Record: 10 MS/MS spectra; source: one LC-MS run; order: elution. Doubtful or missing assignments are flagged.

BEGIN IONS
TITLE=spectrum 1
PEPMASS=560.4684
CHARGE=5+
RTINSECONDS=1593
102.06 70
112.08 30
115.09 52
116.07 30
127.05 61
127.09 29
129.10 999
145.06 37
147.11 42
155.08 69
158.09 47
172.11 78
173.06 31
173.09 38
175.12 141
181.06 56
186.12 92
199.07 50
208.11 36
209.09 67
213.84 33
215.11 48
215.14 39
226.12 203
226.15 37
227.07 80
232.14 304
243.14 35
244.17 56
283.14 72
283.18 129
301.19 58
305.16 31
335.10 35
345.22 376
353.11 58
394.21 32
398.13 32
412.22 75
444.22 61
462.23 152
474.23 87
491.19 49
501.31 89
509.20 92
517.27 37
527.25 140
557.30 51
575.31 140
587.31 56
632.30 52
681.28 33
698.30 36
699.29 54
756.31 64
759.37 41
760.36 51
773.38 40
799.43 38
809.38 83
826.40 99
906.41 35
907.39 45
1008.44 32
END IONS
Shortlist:
* (+26)-KQEDFMTTM(ox)DANEEKINAVVETGR (20%)
* (+26)-KQEDFM(ox)TTMDANEEKINAVVETGR (5%)
* another sequence or form (75%)
Peak annotations, assuming the first: y1 = 175.12, y2 = 232.14, y4 = 462.23, b2 = 283.18, b3 = 412.22, b4 = 527.25, b7 = 906.41, y1-NH3 = 158.09, y2-NH3 = 215.11, y4-H2O = 444.22, b3-H2O = 394.21, immonium E = 102.06

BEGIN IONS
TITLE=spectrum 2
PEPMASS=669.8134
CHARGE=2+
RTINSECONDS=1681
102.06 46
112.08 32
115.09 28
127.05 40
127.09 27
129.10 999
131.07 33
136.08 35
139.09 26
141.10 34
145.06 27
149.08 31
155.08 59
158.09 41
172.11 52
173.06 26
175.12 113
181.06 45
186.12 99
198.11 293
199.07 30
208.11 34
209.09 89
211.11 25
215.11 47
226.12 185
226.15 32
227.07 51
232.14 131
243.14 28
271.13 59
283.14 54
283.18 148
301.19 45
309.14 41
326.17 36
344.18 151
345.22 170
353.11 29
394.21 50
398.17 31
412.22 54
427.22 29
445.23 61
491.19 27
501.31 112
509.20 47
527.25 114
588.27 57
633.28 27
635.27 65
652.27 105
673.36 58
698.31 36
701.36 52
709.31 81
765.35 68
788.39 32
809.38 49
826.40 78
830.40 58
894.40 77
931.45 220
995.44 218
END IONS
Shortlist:
* TK(glut)TEISEM(ox)NR (90%)
Monoisotopic mass: 1337.6133 Da
Matched intensity: 25%
Protein match: Keratin, type II cytoskeletal 8 (Krt8, P11679)
Residues whose order the peaks leave open: T1-K2, S6-N9
Peak annotations: y1 = 175.12, y5 = 652.27, y6 = 765.35, y7 = 894.40, y8 = 995.44, b2 = 344.18, b3 = 445.23, y1-NH3 = 158.09, y5-CH4SO = 588.27, y6-CH4SO = 701.36, y7-CH4SO = 830.40, y8-CH4SO = 931.45, b2-H2O = 326.17, b3-H2O = 427.22, immonium E = 102.06

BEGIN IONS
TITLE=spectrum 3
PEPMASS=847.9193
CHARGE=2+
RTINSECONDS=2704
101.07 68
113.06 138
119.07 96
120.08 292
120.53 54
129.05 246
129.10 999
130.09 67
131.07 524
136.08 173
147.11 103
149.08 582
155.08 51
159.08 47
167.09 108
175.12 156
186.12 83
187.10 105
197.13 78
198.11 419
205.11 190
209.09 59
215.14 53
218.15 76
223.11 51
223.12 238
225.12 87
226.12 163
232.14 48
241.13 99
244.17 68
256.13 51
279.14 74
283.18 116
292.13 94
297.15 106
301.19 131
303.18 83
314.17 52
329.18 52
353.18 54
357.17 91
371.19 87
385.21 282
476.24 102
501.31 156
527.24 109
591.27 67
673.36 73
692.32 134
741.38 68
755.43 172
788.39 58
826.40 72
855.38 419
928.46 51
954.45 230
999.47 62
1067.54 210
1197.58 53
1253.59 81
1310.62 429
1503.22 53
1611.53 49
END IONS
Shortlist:
* AAK(glut)GGELVYTDTEAR (90%)
Monoisotopic mass: 1693.8159 Da
Matched intensity: 27%
Protein match: Plectin (Plec, Q9QXS1)
Residues whose order the peaks leave open: A1-K3, G5-E6, T12-A14
Peak annotations: y1 = 175.12, y4 = 476.24, y5 = 591.27, y6 = 692.32, y7 = 855.38, y8 = 954.45, y9 = 1067.54, y11 = 1253.59, y12 = 1310.62, b3 = 385.21, b7 = 741.38, b7²⁺ = 371.19, internal K(glut)GG = 357.17, immonium Y = 136.08

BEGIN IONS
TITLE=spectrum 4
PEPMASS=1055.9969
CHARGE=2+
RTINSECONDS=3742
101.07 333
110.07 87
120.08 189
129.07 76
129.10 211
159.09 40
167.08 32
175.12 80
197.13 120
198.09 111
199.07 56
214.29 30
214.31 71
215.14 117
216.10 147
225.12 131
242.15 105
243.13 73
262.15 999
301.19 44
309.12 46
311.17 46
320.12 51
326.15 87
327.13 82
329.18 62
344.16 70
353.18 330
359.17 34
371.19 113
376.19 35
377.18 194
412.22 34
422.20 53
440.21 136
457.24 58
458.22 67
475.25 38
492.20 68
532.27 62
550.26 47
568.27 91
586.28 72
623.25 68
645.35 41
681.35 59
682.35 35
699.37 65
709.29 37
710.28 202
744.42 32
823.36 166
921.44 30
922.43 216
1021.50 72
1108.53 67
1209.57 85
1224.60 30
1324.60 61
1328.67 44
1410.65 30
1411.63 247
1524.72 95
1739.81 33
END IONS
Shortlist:
* ELQSQISDTSVVLSMDN(deam)SR selected as M+1 (90%)
Monoisotopic mass: 2108.9896 Da
Matched intensity: 75%
Residues whose order the peaks leave open: E1-L2
Peak annotations: y1 = 175.12, y2 = 262.15, y3 = 377.18, y4 = 492.20, y5 = 623.25, y6 = 710.28, y7 = 823.36, y8 = 922.43, y9 = 1021.50, y10 = 1108.53, y11 = 1209.57, y12 = 1324.60, y13 = 1411.63, y14 = 1524.72, y16 = 1739.81, b2 = 243.13, b3 = 371.19, b4 = 458.22, b5 = 586.28, b6 = 699.37, y3-H2O = 359.17, b2-H2O = 225.12, b3-H2O = 353.18, b4-H2O = 440.21, b5-H2O = 568.27, b6-H2O = 681.35, a2 = 215.14, internal QS-H2O = 198.09, internal QS = 216.10, internal LQ = 242.15, internal LQS-H2O = 311.17, internal QSQ-H2O = 326.15, internal LQS = 329.18, internal QSQ = 344.16, internal LQSQ = 457.24, immonium Q = 101.07

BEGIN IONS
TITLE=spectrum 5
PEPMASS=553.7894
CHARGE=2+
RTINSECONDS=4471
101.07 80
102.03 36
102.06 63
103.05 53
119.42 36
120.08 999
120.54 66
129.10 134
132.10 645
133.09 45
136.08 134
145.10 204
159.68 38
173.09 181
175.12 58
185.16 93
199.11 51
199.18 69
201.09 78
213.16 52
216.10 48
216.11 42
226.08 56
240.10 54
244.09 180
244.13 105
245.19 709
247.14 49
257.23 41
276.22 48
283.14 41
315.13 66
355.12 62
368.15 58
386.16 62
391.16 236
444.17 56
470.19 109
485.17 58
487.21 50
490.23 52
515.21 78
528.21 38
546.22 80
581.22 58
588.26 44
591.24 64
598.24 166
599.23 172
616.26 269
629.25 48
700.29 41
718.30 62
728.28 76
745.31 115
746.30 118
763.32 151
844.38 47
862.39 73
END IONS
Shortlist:
* TAAENEFVLL (99%)
Monoisotopic mass: 1105.5655 Da
Matched intensity: 75%
Residues whose order the peaks leave open: T1-A2, E4-N5
Peak annotations: y1 = 132.10, y2 = 245.19, b2 = 173.09, b3 = 244.13, b5 = 487.21, b6 = 616.26, b7 = 763.32, b8 = 862.39, b5-NH3 = 470.19, b6-H2O = 598.24, b6-NH3 = 599.23, b7-H2O = 745.31, b7-NH3 = 746.30, b8-H2O = 844.38, a2 = 145.10, a6 = 588.26, internal VL-CO = 185.16, internal AE = 201.09, internal VL = 213.16, internal EN-CO = 216.10, internal EN-H2O = 226.08, internal EN = 244.09, internal FV = 247.14, internal AEN = 315.13, internal AAEN = 386.16, internal NEF = 391.16, internal AENE = 444.17, internal NEFV = 490.23, immonium E = 102.06, immonium F = 120.08

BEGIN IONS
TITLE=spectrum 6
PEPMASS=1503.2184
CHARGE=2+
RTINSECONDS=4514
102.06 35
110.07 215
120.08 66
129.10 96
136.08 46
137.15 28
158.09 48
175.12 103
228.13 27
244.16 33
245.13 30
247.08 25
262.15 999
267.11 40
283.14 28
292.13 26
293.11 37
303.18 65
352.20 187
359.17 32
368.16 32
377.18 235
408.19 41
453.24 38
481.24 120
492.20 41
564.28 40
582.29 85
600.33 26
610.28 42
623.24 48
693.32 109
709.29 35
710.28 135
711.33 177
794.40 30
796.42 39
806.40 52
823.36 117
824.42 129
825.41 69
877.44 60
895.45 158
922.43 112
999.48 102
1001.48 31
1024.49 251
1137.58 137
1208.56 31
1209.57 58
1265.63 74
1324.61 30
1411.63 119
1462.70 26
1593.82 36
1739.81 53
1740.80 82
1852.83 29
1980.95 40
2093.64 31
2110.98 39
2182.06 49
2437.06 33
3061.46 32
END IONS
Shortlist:
* TLHETELAELQSQISDTSVVLSMDN(deam)SR selected as M+1 (90%)
Monoisotopic mass: 3003.4343 Da
Matched intensity: 79%
Protein match: Keratin, type II cytoskeletal 7 (Krt7, Q9DCV7)
Residues whose order the peaks leave open: T1-H3, S12-I14, T17-V19
Peak annotations: y1 = 175.12, y2 = 262.15, y3 = 377.18, y4 = 492.20, y5 = 623.24, y6 = 710.28, y7 = 823.36, y8 = 922.43, y11 = 1209.57, y12 = 1324.61, y13 = 1411.63, y16 = 1739.81, y18 = 1980.95, b3 = 352.20, b4 = 481.24, b5 = 582.29, b6 = 711.33, b7 = 824.42, b8 = 895.45, b9 = 1024.49, b10 = 1137.58, b11 = 1265.63, b14 = 1593.82, y1-NH3 = 158.09, y2-NH3 = 245.13, y3-H2O = 359.17, b5-H2O = 564.28, b6-H2O = 693.32, b7-H2O = 806.40, b8-H2O = 877.44, a4 = 453.24, a7 = 796.42, internal HE = 267.11, internal HET = 368.16, immonium E = 102.06, immonium H = 110.07, y16 isotope = 1740.80

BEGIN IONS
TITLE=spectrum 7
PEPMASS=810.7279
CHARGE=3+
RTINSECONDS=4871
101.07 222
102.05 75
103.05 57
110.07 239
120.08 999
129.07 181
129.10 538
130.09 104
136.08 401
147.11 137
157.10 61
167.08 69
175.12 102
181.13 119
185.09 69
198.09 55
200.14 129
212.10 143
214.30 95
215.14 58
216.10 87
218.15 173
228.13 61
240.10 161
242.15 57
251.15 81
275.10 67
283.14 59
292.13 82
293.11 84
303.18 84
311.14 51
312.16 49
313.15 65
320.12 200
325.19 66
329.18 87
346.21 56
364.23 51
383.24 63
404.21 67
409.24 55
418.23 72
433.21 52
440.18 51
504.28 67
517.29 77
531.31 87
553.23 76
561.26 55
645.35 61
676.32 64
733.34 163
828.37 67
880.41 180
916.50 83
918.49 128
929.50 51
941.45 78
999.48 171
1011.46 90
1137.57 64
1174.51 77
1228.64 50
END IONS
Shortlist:
* N(deam)GEKPATELLTVYMFGGDEISR selected as M+2 (90%)
Monoisotopic mass: 2427.1628 Da
Matched intensity: 32%
Residues whose order the peaks leave open: N1-E8, L10-V12, G17-D18, E19-S21
Peak annotations: y1 = 175.12, y4 = 504.28, y6 = 676.32, y7 = 733.34, y8 = 880.41, y9 = 1011.46, y10 = 1174.51, b8 = 828.37, b9 = 941.45, b11-H2O = 1137.57, immonium E = 102.05, immonium F = 120.08, immonium Y = 136.08

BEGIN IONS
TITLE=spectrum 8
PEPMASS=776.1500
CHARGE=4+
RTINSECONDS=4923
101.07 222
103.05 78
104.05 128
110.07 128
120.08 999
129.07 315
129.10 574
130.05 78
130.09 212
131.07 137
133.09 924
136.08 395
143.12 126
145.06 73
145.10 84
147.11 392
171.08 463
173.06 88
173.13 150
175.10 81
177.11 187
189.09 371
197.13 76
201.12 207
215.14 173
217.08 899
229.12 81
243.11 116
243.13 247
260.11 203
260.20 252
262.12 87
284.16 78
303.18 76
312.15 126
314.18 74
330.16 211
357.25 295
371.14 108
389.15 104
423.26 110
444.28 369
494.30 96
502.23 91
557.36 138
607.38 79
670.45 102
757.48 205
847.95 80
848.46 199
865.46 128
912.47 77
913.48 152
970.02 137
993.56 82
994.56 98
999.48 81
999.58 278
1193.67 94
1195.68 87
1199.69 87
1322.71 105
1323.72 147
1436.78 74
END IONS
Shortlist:
* VLD(-h2o)ELTLARTDLEMQIEGLNEELAYLK (10%)
* VLDELT(-h2o)LARTDLEMQIEGLNEELAYLK (10%)
* VLDELTLARTD(-h2o)LEMQIEGLNEELAYLK (5%)
* VLDELTLART(-h2o)DLEMQIEGLNEELAYLK (5%)
* another sequence or form (70%)
Peak annotations, assuming the first: y1 = 147.11, y2 = 260.20, y3 = 423.26, y4 = 494.30, y5 = 607.38, y7 = 865.46, b9 = 993.56, b12 = 1322.71, b16²⁺ = 912.47, y1-H2O = 129.10, y1-NH3 = 130.09, immonium Q = 101.07, immonium M = 104.05, immonium Y = 136.08, b9 isotope = 994.56, b12 isotope = 1323.72

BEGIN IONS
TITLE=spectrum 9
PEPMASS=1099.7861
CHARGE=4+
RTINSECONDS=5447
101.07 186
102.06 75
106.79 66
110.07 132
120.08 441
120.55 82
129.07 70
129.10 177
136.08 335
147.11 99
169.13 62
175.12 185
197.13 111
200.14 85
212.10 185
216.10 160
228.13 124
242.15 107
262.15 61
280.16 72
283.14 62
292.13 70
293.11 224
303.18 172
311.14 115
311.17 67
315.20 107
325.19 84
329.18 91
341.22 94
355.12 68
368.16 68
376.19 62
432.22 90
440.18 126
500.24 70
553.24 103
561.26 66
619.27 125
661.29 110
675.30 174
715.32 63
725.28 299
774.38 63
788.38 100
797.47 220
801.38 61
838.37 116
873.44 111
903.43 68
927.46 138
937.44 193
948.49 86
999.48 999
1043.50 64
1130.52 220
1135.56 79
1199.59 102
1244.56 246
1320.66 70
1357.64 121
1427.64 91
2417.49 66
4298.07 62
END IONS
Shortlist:
* ADSLQDEIN(deam)FLKTLHETELAELQSQISDTSVVLSM(ox)DNSR selected as M+2 (45%)
* ADSLQ(deam)DEINFLKTLHETELAELQSQISDTSVVLSM(ox)DNSR selected as M+2 (10%)
* another sequence or form (45%)
Peak annotations, assuming the first: y1 = 175.12, y2 = 262.15, y3 = 376.19, y6 = 725.28, y7 = 838.37, y8 = 937.44, b18²⁺ = 1043.50, b20²⁺ = 1135.56, y6-CH4SO = 661.29, y8-CH4SO = 873.44, internal SLQ-H2O = 311.17, internal SLQ = 329.18, internal HET = 368.16, immonium Q = 101.07, immonium E = 102.06, immonium H = 110.07, immonium F = 120.08

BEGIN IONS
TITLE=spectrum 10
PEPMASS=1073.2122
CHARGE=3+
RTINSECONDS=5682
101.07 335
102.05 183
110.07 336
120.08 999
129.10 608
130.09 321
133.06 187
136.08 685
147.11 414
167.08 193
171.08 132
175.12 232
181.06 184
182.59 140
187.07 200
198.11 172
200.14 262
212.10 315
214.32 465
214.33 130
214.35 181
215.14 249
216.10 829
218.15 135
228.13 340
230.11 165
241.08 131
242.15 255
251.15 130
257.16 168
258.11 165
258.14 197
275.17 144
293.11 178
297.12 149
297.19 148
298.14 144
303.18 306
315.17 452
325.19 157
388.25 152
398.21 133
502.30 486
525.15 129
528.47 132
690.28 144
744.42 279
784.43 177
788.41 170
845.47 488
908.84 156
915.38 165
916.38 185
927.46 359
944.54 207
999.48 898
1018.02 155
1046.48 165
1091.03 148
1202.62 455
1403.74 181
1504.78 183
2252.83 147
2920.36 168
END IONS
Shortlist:
* SQVMDEATALQLQEGLTSIEEVTK(gg)NLQK (40%)
* another sequence or form (60%)
Peak annotations: y1 = 147.11, y2 = 275.17, y3 = 388.25, y4 = 502.30, y5 = 744.42, y6 = 845.47, y7 = 944.54, y9 = 1202.62, b2 = 216.10, b3 = 315.17, b6 = 690.28, b10 = 1046.48, y1-H2O = 129.10, y1-NH3 = 130.09, y2-H2O = 257.16, y2-NH3 = 258.14, b3-NH3 = 298.14, b9-H2O = 915.38, b9-NH3 = 916.38, immonium Q = 101.07, immonium E = 102.05

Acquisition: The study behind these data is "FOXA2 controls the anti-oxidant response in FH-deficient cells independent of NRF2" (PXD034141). Sample organism: Mus musculus. Protein digestion was performed with trypsin. Fragmentation by HCD; spectra measured on Q Exactive HF.